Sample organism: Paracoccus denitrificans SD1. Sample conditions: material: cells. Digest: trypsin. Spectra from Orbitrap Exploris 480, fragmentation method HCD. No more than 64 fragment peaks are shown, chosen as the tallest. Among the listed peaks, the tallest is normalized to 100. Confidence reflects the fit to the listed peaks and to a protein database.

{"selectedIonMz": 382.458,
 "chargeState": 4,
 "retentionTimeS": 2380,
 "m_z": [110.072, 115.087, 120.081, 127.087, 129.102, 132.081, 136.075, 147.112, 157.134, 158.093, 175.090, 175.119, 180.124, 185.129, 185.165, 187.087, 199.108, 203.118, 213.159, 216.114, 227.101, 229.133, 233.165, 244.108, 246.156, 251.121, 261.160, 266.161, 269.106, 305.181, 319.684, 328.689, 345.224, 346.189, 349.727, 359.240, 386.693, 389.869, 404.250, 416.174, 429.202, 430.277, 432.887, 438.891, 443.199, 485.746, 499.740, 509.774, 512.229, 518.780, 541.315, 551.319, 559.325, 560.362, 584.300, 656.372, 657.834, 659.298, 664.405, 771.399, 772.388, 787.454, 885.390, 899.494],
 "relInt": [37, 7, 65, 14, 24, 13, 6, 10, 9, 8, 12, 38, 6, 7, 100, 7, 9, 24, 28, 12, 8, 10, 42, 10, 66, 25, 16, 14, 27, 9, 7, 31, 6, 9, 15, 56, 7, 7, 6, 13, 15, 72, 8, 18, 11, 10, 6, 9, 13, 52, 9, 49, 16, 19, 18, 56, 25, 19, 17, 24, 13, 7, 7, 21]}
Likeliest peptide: VIFMHKDPEALAR
Probability correct: 99%
PTMs: none
Chemical formula: C69H111N19O18S
Backbone bonds with an ion: 11 of 12
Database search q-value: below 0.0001
Taxon: Paracoccus denitrificans
Identified fragments: 110.072 [Imm-H]; 120.081 [Imm-F]; 157.134 [internal AL-28]; 158.093 [y1-17]; 175.119 [y1]; 180.124 [y3^2]; 185.129 [internal AL]; 185.165 [a2]; 199.108 [internal PE-28]; 213.159 [b2]; 227.101 [internal PE]; 233.165 [internal IF-28]; 246.156 [y2]; 261.160 [internal IF]; 266.161 [internal HK]; 269.106 [internal MH]; 319.684 [y6-18^2]; 328.689 [y6^2]; 346.189 [y9^3]; 359.240 [y3]; 389.869 [y10^3]; 416.174 [internal FMH]; 430.277 [y4]; 438.891 [y11^3]; 509.774 [y9-18^2]; 512.229 [internal MHKD]; 518.780 [y9^2]; 559.325 [y5]; 584.300 [y10^2]; 656.372 [y6]; 657.834 [y11^2]; 771.399 [y7]; 899.494 [y8]